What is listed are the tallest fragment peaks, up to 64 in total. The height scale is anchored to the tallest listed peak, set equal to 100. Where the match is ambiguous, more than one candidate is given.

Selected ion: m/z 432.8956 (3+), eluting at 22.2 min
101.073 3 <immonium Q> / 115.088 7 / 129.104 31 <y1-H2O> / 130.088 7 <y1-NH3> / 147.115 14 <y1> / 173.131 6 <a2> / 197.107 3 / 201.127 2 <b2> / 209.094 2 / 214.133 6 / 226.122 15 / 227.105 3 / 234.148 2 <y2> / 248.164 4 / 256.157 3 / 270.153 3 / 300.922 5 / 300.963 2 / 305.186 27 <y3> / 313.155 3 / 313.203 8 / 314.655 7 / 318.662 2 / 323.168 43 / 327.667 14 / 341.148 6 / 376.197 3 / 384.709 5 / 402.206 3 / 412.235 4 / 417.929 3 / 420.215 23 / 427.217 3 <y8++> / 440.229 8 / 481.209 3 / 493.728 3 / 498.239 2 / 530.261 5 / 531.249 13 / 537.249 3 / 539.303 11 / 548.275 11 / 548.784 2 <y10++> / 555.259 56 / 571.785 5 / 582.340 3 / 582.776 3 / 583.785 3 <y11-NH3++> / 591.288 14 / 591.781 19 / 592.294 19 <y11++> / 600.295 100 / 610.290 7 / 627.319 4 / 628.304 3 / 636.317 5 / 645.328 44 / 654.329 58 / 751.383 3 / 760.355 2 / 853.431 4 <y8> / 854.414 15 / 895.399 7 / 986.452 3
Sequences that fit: {"LSN[Deamidated]KPEQGHASK": 0.85, "LSNKPEQ[Deamidated]GHASK": 0.05}
Localization is not certain.
Elemental formula: C54H89N17O20; Theoretical neutral mass: 1295.6470 Da; Error: +13.9 ppm; Matched intensity: 17%; Residues whose order the peaks leave open: N3-K4, P5-H9

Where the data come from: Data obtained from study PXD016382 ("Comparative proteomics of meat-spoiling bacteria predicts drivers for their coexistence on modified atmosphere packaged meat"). Recorded for this sample: material: bacterial cells; medium: meat simulation medium; time: exponential growth phase. Digestion protease: trypsin. Acquisition details: instrument Q Exactive HF-X, fragmentation HCD.